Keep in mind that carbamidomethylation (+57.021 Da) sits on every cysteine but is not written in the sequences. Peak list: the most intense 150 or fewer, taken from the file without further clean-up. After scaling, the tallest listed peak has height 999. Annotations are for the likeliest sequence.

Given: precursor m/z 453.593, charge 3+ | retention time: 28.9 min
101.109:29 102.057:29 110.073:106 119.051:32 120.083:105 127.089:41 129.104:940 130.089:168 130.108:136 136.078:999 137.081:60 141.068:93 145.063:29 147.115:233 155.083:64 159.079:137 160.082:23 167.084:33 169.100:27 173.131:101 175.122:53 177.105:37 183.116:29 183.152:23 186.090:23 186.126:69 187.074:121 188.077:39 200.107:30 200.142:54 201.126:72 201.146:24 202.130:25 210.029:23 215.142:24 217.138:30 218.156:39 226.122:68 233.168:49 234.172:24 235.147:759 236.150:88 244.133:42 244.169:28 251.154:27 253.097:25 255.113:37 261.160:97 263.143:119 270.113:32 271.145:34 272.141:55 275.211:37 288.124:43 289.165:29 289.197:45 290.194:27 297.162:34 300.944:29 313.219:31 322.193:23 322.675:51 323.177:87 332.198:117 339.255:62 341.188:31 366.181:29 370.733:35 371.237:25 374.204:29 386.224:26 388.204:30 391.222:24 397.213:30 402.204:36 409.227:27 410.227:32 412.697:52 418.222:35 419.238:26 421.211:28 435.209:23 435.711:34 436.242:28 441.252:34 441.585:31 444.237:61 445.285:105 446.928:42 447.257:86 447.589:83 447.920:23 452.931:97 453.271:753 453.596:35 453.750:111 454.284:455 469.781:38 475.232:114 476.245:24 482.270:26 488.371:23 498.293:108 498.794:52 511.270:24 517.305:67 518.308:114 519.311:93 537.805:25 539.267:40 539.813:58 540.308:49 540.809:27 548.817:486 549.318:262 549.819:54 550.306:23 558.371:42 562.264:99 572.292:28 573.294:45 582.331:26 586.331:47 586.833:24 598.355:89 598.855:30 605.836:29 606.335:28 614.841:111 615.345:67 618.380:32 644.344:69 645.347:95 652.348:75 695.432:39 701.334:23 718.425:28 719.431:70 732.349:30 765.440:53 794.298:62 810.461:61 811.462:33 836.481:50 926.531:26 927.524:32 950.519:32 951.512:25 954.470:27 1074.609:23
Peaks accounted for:
y1 +K: 147.115
y2 +N: 261.160
y3 +A: 332.198
y4 +L: 445.285
y5 +L: 558.371
y6 +H: 695.432
y7 +D: 810.461
y8++ +K: 469.781
y9++ +G: 498.293
y10++ +T: 548.817
y11++ +V: 598.355
b2 +YV: 263.143
b4 +TG: 421.211
y1-H2O: 129.104
y1-NH3: 130.089
y2-NH3: 244.133
y10-H2O++: 539.813
a2: 235.147
precursor+++: 453.596
TG-H2O internal: 141.068
TG internal: 159.079
VT-CO internal: 173.131
VT-H2O internal: 183.116
AN internal: 186.090
GK internal: 186.126
VT internal: 201.126
HL internal: 251.154
DH internal: 253.097
DHL internal: 366.181
TGKD internal: 402.204
immonium K: 101.109
immonium H: 110.073
immonium Y: 136.078
y1-H2O iso1: 130.108
immonium Y iso1: 137.081
TG internal iso1: 160.082
VT internal iso1: 202.130
a2 iso1: 236.150
y9++ iso1: 498.794
y10++ iso1: 549.318
y10++ iso2: 549.819
y11++ iso1: 598.855
y7 iso1: 811.462
Candidate sequences:
- YVTGKDHLLANK - 0.99
Modifications: none
Formula: C61H99N17O18
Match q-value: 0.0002
Source protein: NAD(P)-dependent oxidoreductase (BTBSAS_10138, A0A1D2LC33)
Taxon: Brochothrix thermosphacta

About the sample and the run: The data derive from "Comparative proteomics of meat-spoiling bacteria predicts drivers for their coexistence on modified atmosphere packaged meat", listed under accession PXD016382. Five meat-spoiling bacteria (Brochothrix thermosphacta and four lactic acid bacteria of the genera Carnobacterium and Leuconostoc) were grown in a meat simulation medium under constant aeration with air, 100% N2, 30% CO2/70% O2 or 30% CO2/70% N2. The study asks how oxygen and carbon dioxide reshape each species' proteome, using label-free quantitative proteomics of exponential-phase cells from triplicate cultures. Experimental condition: material: bacterial cells; medium: meat simulation medium; time: exponential growth phase. Digest: trypsin. Instrument and fragmentation method: Q Exactive HF-X, HCD.